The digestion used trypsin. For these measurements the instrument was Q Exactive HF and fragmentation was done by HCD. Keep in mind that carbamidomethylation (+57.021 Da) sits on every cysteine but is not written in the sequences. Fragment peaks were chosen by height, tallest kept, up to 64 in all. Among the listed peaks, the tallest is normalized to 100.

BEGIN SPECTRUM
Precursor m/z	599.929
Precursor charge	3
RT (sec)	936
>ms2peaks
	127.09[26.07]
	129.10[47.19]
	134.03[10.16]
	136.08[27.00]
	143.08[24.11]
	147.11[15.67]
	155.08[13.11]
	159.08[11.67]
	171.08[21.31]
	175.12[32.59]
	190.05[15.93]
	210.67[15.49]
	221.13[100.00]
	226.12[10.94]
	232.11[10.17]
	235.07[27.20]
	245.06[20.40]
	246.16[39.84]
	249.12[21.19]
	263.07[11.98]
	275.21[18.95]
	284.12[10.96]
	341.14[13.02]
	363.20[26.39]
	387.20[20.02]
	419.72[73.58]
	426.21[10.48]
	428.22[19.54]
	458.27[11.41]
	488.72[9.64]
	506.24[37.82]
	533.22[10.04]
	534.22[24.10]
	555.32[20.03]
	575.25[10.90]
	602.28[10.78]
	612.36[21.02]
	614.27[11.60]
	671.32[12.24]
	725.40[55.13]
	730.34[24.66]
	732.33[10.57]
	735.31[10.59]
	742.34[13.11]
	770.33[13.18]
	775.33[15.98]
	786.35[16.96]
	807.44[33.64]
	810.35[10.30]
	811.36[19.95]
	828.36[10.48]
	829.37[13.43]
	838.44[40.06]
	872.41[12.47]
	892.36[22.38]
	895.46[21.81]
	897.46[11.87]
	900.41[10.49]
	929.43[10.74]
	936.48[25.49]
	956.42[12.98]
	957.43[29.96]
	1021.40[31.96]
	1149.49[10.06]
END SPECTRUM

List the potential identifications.
1. TFEEAAKECENQDAR - confident, 99%

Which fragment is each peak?
y1+ = 175.12, a2+ = 221.13, y2+ = 246.16, b2+ = 249.12, y9++ = 575.25, y6+ = 732.33, y13++ = 775.33, y7+ = 892.36, y8+ = 1021.40, y9+ = 1149.49

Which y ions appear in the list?
y1, y2, y6, y7, y8, y9 and y13.

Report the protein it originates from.
Versican core protein (VCAN, P13611), residues 262 to 276.

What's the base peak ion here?
The annotation at m/z 221.13 is a2+, which stands for the first 2 residues (TF), charge 1+, minus CO.

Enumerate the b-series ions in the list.
b2.